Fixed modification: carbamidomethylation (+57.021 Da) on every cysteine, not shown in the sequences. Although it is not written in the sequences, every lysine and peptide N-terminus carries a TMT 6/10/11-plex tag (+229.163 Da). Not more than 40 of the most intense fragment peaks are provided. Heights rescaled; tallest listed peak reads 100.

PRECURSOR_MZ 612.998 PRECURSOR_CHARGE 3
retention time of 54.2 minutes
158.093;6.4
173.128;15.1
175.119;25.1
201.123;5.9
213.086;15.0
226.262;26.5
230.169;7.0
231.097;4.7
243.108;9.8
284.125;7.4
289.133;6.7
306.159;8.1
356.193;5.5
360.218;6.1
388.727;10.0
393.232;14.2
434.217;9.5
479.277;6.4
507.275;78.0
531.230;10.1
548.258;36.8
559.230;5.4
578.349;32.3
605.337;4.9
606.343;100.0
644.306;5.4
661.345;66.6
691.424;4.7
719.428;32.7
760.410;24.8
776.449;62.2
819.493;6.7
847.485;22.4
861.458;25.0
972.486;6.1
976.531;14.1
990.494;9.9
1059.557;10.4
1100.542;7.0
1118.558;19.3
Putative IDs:
1) YNVLGAETVLNQMR | secure
Modified residues: only the fixed ones | Molecular formula: C77[13C]4H134N21[15N]O24S | Calculated mass: 1835.9767 Da | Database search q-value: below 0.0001 | Taxon: Homo sapiens
Assigned peaks: 158.093 (y1-17) | 173.128 (int TV-28) | 175.119 (y1) | 201.123 (int TV) | 213.086 (int ET-18) | 230.169 (cleaved tag) | 231.097 (int ET) | 243.108 (int NQ) | 289.133 (y2-17) | 306.159 (y2) | 356.193 (int LNQ) | 393.232 (b1) | 434.217 (y3) | 479.277 (a2) | 507.275 (b2) | 531.230 (y4-17) | 548.258 (y4) | 578.349 (a3) | 606.343 (b3) | 661.345 (y5) | 719.428 (b4) | 760.410 (y6) | 776.449 (b5) | 819.493 (a6) | 847.485 (b6) | 861.458 (y7) | 972.486 (y8-18) | 976.531 (b7) | 990.494 (y8) | 1059.557 (b8-18) | 1100.542 (y10-18) | 1118.558 (y10)

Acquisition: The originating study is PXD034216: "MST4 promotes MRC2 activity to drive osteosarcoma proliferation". Sampled organism(s): Homo sapiens. Sample conditions: strain: SaOS-2; material: osteosarcoma cells; tmt mix: MST4 overexpression and empty vector control, three replicates each. Protease: trypsin. The instrument in this experiment was Orbitrap Fusion; ions were fragmented by HCD.